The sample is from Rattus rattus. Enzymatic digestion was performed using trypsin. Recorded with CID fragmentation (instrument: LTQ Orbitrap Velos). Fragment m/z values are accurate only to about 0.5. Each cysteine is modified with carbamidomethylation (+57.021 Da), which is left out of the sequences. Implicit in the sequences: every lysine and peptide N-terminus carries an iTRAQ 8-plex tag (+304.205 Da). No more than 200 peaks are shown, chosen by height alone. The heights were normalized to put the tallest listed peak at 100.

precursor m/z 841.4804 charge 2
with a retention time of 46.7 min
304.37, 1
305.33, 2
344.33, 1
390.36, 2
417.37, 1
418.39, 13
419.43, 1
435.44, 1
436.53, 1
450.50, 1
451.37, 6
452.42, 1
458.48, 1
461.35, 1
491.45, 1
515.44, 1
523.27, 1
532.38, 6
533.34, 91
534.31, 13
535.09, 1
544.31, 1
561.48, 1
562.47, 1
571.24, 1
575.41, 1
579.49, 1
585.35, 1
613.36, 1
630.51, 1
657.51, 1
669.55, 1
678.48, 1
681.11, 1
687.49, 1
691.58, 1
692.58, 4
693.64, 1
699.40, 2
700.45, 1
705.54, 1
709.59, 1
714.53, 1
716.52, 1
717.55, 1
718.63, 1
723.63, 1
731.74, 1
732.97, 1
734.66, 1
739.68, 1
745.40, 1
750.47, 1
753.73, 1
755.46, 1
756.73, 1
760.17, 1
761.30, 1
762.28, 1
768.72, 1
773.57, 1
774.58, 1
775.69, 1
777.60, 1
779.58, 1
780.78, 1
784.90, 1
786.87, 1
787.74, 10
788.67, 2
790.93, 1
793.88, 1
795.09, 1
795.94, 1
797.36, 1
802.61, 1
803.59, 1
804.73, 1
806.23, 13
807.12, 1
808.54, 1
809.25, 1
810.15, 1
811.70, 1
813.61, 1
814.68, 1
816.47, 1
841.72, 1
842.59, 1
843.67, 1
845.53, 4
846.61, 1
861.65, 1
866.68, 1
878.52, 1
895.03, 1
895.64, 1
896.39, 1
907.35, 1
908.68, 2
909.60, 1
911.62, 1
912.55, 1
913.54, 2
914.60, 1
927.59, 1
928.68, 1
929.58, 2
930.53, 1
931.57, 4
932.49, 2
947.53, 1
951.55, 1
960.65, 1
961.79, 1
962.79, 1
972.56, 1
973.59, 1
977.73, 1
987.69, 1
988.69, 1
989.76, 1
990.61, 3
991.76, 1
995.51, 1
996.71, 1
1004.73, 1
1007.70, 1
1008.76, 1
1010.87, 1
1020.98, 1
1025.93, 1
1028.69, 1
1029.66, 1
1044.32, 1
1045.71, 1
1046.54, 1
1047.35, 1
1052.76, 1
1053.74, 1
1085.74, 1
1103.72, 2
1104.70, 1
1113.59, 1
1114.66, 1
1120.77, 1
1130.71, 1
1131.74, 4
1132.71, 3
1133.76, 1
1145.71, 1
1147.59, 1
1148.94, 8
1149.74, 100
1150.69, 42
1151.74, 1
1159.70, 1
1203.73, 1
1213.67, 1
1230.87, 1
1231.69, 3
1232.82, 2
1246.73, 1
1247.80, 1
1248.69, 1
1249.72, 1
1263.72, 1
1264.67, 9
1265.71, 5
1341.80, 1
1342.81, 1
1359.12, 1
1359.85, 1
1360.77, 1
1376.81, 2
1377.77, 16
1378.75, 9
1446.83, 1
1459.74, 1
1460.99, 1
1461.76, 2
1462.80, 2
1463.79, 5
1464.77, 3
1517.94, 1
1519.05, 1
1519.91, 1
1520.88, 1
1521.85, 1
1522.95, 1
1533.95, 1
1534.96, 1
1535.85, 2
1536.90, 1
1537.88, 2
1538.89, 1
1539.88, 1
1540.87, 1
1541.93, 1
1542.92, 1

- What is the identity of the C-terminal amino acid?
  Lysine, symbol K.

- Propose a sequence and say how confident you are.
  LDPGSSELQK, probability 0.99

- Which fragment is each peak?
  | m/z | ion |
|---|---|
| 390.36 | a1 |
| 418.39 | b1 |
| 419.43 | b1 13C |
| 451.37 | y1 |
| 452.42 | y1 13C |
| 533.34 | b2 |
| 534.31 | b2 13C |
| 692.58 | y3 |
| 693.64 | y3 13C |
| 990.61 | b7 |
| 991.76 | b7 13C |
| 1103.72 | b8 |
| 1104.70 | b8 13C |
| 1131.74 | y8-18 |
| 1149.74 | y8 |
| 1150.69 | y8 13C |
| 1231.69 | b9 |
| 1232.82 | b9 13C |
| 1264.67 | y9 |
| 1265.71 | y9 13C |

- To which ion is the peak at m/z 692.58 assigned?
  m/z 692.58: y3, the last 3 residues (LQK), charge 1+.

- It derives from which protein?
  Fatty acid synthase (Fasn, P12785, Rattus norvegicus), residues 1479 to 1488.